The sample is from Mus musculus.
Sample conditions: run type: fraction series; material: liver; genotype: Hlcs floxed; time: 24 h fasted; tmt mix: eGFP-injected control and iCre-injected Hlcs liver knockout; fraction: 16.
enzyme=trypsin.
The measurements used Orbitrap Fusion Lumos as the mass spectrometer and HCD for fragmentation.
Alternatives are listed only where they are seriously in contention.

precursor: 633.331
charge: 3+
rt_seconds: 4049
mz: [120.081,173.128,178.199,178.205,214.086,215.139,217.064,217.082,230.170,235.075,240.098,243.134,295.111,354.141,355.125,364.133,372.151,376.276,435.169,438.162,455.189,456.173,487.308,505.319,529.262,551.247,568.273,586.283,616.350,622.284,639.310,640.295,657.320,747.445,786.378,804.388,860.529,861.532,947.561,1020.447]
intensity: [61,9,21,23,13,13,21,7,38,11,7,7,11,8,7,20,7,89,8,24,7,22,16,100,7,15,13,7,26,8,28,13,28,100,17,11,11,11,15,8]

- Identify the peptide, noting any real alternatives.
  QGADTLAFM(ox)SLLEEK(tmt) [0.99]

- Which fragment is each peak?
  747.445: y4, 505.319: y2, 376.276: y1, 120.081: imm(F), 230.170: intact tag, 657.320: b7, 639.310: b7-H2O, 616.350: y3-H2O, 456.173: b5-NH3, 217.064: internal M(ox)S-H2O, 786.378: b8-H2O, 487.308: y2-H2O, 947.561: y6, 640.295: b7-NH3, 568.273: b6-H2O, 215.139: internal TL, 235.075: internal M(ox)S, 295.111: internal FM(ox), 804.388: b8, 861.532: y5 isotope, 860.529: y5, 1020.447: b10-H2O, 354.141: b4-H2O, 240.098: b3-NH3, 586.283: b6, 217.082: internal DT, 455.189: b5-H2O, 355.125: b4-NH3, 243.134: internal LE, 372.151: b4